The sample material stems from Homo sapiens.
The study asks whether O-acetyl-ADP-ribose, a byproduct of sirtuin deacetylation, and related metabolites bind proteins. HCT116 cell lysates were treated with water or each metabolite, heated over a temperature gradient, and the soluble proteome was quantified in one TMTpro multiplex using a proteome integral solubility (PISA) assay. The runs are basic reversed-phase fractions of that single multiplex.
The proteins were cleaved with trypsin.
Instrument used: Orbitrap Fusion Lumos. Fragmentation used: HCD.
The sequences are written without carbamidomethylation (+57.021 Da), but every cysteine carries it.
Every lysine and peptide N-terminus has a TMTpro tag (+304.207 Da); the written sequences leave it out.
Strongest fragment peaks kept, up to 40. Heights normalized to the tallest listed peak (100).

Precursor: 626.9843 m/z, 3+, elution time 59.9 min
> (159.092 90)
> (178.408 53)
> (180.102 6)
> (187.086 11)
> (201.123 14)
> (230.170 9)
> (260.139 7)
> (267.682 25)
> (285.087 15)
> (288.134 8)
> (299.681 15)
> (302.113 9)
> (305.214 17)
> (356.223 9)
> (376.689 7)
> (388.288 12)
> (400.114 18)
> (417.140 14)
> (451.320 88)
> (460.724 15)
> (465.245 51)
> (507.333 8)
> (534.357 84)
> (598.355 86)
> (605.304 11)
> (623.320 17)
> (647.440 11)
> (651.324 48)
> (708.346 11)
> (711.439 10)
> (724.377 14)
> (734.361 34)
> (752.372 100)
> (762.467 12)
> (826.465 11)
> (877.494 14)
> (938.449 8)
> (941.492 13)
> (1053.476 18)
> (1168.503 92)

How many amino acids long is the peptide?
9 residues long.

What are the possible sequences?
CWTWDDIM(ox)K 99%

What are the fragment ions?
- 451.320: y1
- 598.355: y2
- 299.681: y2^2
- 711.439: y3
- 356.223: y3^2
- 826.465: y4
- 941.492: y5
- 465.245: b1
- 651.324: b2
- 752.372: b3
- 938.449: b4
- 1053.476: b5
- 1168.503: b6
- 534.357: y2-CH4SO
- 267.682: y2-CH4SO^2
- 647.440: y3-CH4SO
- 762.467: y4-CH4SO
- 877.494: y5-CH4SO
- 734.361: b3-H2O
- 724.377: a3
- 260.139: internal WT-CO
- 288.134: internal WT
- 302.113: internal WD
- 417.140: internal WDD
- 159.092: Imm-W
- 305.214: intact tag

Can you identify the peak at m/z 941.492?
The m/z 941.492 peak is y5, meaning the last 5 residues (DDIMK), charge 1+.